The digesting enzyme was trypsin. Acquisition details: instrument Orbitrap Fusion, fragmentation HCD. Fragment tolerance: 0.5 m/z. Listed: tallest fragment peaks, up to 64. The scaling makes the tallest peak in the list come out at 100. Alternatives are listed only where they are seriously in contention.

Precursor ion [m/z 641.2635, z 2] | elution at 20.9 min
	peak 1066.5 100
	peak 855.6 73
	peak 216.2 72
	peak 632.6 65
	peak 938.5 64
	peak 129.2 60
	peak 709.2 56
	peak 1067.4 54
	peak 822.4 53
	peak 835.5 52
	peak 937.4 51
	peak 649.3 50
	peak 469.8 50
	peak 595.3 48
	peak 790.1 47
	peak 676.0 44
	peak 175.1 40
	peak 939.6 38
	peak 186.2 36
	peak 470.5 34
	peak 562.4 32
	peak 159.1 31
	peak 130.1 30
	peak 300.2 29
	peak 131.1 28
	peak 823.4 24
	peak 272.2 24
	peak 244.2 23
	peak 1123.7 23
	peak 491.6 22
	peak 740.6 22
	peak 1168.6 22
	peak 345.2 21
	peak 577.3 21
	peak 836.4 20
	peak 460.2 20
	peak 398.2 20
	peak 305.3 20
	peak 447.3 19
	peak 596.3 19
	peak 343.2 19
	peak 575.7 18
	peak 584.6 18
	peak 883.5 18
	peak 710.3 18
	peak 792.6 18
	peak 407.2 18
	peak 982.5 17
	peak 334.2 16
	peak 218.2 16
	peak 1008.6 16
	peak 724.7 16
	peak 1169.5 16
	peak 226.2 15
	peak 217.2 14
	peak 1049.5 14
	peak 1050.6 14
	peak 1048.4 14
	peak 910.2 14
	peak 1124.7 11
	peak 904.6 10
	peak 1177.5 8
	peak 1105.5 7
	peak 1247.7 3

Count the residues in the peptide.
The peptide is 11 residues long.

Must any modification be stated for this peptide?
No, nothing to report.

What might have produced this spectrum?
SQEDLNGMCER 0.99

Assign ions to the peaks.
- y_1+, 175.1
- y_3+, 407.2
- y_5+, 595.3
- y_6+, 709.2
- y_7+, 822.4
- y_8+, 937.4
- y_9+, 1066.5
- b_2+, 216.2
- b_3+, 345.2
- b_4+, 460.2
- y_9-H2O+, 1048.4
- y_9-NH3+, 1049.5
- y_10-NH3+, 1177.5
- p-H2O++, 632.6
- y_5+ iso1, 596.3
- y_6+ iso1, 710.3
- y_7+ iso1, 823.4
- y_9+ iso1, 1067.4

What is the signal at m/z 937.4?
mz=937.4; ion=y_8+; description=the last 8 residues (DLNGMCER), charge 1+